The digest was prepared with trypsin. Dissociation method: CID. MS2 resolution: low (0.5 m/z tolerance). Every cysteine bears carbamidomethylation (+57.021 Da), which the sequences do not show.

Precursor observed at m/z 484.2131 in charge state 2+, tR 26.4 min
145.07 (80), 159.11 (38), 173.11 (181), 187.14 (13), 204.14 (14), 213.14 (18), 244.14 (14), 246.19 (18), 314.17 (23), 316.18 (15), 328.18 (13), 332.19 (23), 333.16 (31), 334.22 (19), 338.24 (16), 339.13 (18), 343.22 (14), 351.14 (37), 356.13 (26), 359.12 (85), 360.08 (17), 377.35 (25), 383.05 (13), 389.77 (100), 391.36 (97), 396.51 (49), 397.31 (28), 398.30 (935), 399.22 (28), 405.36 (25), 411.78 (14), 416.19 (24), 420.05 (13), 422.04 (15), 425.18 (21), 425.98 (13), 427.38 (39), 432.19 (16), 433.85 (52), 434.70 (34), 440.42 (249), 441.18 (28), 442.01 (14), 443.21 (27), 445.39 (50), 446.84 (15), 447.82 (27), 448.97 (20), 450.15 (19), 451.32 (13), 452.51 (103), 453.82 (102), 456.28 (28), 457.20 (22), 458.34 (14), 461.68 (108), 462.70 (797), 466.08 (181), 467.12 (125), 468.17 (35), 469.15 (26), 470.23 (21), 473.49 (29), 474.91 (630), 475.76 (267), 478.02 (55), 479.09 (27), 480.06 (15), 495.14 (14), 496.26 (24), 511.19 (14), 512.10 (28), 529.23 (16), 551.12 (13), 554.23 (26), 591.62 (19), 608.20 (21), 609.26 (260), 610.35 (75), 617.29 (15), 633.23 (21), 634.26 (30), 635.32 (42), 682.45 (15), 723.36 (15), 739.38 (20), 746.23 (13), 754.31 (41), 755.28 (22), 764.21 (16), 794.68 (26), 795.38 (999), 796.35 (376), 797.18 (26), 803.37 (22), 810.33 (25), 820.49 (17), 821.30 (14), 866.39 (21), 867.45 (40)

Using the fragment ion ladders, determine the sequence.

The uncharged mass of the precursor at m/z 484.2131 (2+) is 966.412 Da.

y ions: C-terminus first, starting mass water plus a proton (19.018):
y(n) 351.14: +332.12 = a gap (residues unknown)
y(n) 609.26: +258.12 = a gap consistent with E + E
y(n) 795.38: +186.12 = W
y(n) 866.39: +71.01 = A
MH+ - last y ion: 101.03 = T

b series | from N-terminus | start H+ (1.007):
b2 173.11: +172.10 = maybe A + T, or D + G; order not shown
b3 359.12: +186.01 = W

These singly charged ions give only part of the sequence: TAW[258.12][332.12].

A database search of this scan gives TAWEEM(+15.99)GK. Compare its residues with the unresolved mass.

258.12: EE, 258.085 by calculation
332.12: M(+15.99)GK, 332.152 by calculation
Its calculated mass is 966.412 Da, and the precursor gives 966.412.

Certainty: 99%
Explained peaks:
m/z 145.07: a2
m/z 159.11: imm W
m/z 173.11: b2
m/z 333.16: y3-H2O
m/z 351.14: y3
m/z 359.12: b3
m/z 360.08: b3 iso1
m/z 398.30: y6^2
m/z 474.91: prec-H2O^2
m/z 609.26: y5
m/z 610.35: y5 iso1
m/z 795.38: y6
m/z 796.35: y6 iso1
m/z 803.37: b7-H2O
m/z 866.39: y7